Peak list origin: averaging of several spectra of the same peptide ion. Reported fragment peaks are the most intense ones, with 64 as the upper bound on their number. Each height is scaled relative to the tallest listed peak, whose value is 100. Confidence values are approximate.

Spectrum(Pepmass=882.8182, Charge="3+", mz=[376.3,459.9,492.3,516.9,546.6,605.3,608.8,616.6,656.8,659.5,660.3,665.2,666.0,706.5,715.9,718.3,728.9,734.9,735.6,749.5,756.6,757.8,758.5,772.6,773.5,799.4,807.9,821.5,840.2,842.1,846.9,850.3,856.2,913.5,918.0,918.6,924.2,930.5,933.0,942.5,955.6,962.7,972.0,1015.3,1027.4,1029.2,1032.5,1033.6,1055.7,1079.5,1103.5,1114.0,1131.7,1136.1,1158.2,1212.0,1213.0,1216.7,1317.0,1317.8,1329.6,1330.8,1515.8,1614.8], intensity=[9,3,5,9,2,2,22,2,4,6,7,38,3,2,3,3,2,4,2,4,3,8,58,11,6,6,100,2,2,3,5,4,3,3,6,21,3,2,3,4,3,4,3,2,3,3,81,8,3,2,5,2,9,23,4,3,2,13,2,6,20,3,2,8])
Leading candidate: [+229.1629]-M[+15.9949]LAVLDTNILWVNPDC[+57.0215]GLK[+229.1629]
P(correct): 0.99
Could also be: none found
PTMs: a TMT 6/10/11-plex tag on the N-terminus, oxidation on M1, carbamidomethylation on C16 and a TMT 6/10/11-plex tag on K19; Monoisotopic mass: 2645.4327 Da; Order not shown by the fragments: M1-V4, L5-N8, C16-L18
Peak annotations: 376.3 = y1, 459.9 = y6(2+), 516.9 = y7(2+), 608.8 = b9(2+), 659.5 = y9(2+), 660.3 = b4, 665.2 = b10(2+), 706.5 = y4, 715.9 = y10(2+), 749.5 = b11-H2O(2+), 758.5 = b11(2+), 772.6 = y11(2+), 807.9 = b12(2+), 821.5 = y5, 913.5 = b14(2+), 918.6 = y6, 1032.5 = y7, 1033.6 = y7+i, 1103.5 = b8, 1131.7 = y8, 1136.1 = b18(2+) or y18(2+), 1216.7 = b9, 1317.8 = y9, 1329.6 = b10, 1330.8 = b10+i, 1515.8 = b11, 1614.8 = b12

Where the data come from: Material from Zea mays was analysed. Spectra were acquired by CID fragmentation. Fragment m/z values are accurate only to about 0.5.